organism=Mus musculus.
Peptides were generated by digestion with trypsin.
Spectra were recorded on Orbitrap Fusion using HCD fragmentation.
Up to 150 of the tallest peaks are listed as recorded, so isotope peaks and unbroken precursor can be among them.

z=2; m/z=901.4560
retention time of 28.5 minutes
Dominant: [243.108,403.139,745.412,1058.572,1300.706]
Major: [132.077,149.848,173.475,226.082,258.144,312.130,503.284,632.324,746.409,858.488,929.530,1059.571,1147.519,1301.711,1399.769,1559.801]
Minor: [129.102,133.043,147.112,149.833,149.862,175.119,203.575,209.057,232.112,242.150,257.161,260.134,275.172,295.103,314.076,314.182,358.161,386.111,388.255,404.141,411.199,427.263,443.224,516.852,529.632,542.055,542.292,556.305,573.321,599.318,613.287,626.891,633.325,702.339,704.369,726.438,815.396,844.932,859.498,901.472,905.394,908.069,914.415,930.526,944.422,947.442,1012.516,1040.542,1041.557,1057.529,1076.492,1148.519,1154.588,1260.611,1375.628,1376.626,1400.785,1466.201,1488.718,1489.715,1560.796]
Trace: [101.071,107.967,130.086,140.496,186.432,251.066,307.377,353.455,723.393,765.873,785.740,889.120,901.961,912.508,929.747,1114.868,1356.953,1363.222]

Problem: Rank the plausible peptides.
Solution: NQC[+57.0215]VK[+114.0429]EAILEDLQK, 0.99

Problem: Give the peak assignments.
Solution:
- 147.112: y1
- 275.172: y2
- 388.255: y3
- 503.284: y4
- 632.324: y5
- 745.412: y6
- 858.488: y7
- 929.530: y8
- 1058.572: y9
- 1300.706: y10
- 1399.769: y11
- 1559.801: y12
- 243.108: b2
- 403.139: b3
- 944.422: b7
- 129.102: y1-H2O
- 130.086: y1-NH3
- 257.161: y2-H2O
- 258.144: y2-NH3
- 912.508: y8-NH3
- 226.082: b2-NH3
- 386.111: b3-NH3
- 242.150: internal LQ
- 358.161: internal LED
- 443.224: internal K[+114.0429]EA
- 542.292: internal VK[+114.0429]EA
- 556.305: internal K[+114.0429]EAI
- 101.071: imm(Q)
- 133.043: imm(C(cam))
- 404.141: b3 M+1
- 633.325: y5 M+1
- 859.498: y7 M+1
- 930.526: y8 M+1
- 1059.571: y9 M+1
- 1301.711: y10 M+1
- 1560.796: y12 M+1